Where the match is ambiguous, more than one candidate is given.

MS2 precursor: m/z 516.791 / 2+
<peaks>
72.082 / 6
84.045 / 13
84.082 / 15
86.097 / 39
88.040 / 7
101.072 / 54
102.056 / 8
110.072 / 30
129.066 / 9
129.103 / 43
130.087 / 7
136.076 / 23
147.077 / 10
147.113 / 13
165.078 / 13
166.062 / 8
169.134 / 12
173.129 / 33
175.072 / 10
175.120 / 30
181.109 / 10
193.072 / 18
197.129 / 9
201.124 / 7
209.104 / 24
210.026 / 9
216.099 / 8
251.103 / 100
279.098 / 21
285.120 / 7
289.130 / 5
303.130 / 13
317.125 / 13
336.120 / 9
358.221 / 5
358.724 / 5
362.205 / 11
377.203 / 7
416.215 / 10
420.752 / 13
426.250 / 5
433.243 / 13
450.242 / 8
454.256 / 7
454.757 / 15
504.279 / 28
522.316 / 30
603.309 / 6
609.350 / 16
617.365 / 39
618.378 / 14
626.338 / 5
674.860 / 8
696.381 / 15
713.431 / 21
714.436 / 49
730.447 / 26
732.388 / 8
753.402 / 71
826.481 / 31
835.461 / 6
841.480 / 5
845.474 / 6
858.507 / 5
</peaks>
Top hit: SSQLLAASQK (0.99)
Modified residues: none
Share of listed intensity explained: 33%
Bonds covered: 7 of 9
Taxon: Mus musculus
Precursor neutral mass: 1031.567 Da
Matched peaks: immonium Q-NH3 = 84.045, immonium K-NH3 = 84.082, immonium L/I = 86.097, immonium Q = 101.072, y(1)-H2O = 129.103, y(1)-NH3 = 130.087, a(2) = 147.077, y(1) = 147.113, b(2) = 175.072, b(3)-H2O = 285.120, b(3) = 303.130, y(3) = 362.205, b(4) = 416.215, y(8)-H2O++ = 420.752, y(4) = 433.243, y(5) = 504.279, y(6) = 617.365, y(7) = 730.447, y(8)-NH3 = 841.480, y(8) = 858.507

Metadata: Sample organism: Mus musculus. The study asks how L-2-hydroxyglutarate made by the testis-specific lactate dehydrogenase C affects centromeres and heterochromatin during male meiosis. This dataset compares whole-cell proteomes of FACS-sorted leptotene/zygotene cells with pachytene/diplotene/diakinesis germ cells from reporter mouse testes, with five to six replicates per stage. Cleavage enzyme: trypsin. Fragmentation: HCD; instrument: Q Exactive Plus.